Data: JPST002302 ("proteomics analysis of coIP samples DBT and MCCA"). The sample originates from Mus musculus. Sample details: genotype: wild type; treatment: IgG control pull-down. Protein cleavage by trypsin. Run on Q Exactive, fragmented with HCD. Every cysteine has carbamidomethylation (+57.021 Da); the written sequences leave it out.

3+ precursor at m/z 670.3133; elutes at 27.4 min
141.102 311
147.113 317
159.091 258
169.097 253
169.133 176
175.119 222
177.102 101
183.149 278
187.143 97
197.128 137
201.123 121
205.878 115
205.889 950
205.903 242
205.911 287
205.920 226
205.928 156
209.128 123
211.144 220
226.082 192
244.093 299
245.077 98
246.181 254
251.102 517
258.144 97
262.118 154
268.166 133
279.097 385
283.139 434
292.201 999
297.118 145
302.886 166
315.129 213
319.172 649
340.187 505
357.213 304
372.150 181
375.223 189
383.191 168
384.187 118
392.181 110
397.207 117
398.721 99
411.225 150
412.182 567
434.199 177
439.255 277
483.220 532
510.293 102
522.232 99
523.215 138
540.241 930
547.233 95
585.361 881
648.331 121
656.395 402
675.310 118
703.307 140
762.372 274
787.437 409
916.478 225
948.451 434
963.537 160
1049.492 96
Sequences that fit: {"[Delta:H(2)C(2)]-AANEAGYFNEEMAPIEVK": 0.90}
Theoretical neutral mass: 2007.9248 Da; Matched intensity: 46%; Backbone bonds with an ion: 13 of 17; Protein match: 3-ketoacyl-CoA thiolase, mitochondrial (Acaa2, Q8BWT1); Precursor neutral mass: 2007.918 Da
What each peak is:
147.11 → y1
246.18 → y2
375.22 → y3
585.36 → y5
656.40 → y6
787.44 → y7
916.48 → y8
169.10 → b2
283.14 → b3
412.18 → b4
483.22 → b5
540.24 → b6
703.31 → b7
357.21 → y3-H2O
522.23 → b6-H2O
523.22 → b6-NH3
141.10 → a2
384.19 → a4
675.31 → a7
297.12 → ANE-H2O internal
315.13 → ANE internal
340.19 → PIE internal
372.15 → NEAG internal
411.23 → APIE internal
439.26 → PIEV internal